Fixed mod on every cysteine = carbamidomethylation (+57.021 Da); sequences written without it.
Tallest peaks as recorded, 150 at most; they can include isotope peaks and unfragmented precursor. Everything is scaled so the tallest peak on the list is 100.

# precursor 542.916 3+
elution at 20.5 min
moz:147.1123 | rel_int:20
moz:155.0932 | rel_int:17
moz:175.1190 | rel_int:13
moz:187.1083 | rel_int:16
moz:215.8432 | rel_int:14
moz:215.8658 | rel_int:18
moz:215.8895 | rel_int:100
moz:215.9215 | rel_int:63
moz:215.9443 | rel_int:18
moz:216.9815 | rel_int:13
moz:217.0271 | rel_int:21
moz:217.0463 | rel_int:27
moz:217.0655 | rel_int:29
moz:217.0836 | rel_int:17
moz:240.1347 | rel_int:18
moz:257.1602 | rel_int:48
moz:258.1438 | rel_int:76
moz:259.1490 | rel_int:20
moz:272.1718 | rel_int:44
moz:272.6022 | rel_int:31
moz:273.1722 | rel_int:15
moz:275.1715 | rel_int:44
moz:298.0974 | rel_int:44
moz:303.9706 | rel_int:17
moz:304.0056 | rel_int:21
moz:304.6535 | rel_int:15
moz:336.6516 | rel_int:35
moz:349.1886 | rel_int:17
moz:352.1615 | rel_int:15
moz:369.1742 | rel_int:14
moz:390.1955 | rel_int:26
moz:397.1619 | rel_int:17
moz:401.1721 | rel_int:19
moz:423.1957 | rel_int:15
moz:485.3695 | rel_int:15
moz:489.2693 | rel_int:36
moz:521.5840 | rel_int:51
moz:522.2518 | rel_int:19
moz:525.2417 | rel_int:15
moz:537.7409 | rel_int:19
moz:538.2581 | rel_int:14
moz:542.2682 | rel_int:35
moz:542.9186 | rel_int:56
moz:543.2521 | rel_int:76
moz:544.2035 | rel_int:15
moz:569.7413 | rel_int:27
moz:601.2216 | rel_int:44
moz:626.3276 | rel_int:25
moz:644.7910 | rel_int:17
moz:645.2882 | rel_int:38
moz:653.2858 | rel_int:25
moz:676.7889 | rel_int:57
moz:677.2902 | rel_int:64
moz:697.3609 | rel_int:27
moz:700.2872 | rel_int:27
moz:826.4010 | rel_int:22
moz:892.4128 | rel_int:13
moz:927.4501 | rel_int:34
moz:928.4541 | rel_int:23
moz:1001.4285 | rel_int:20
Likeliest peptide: HCVM[Oxidation]GVTEAHVDQK (confident)
Calculated monoisotopic mass: 1625.7290 Da | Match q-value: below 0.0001 | Observed mass: 1625.726 Da | Residues whose order the peaks leave open: H1-C2
Fragment assignments: 147.11 = y1+, 275.17 = y2+, 390.20 = y3+, 489.27 = y4+, 626.33 = y5+, 697.36 = y6+, 349.19 = y6++, 826.40 = y7+, 927.45 = y8+, 298.10 = b2+, 397.16 = b3+, 272.60 = b4++, 601.22 = b5+, 700.29 = b6+, 401.17 = b7++, 1001.43 = b9+, 569.74 = b10++, 676.79 = b12++, 257.16 = y2-H2O+, 258.14 = y2-NH3+, 369.17 = a3+, 521.58 = prec-CH4SO+++, 542.92 = prec+++, 352.16 = int(HVD), 423.20 = int(AHVD), 259.15 = y2-NH3+ M+1, 543.25 = prec+++ M+1, 677.29 = b12++ M+1, 928.45 = y8+ M+1

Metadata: The sample under study is from Bos taurus. The sample: material: hypothalamic arcuate nucleus. Enzyme: trypsin. Spectra were acquired by HCD fragmentation; the instrument was Q Exactive HF.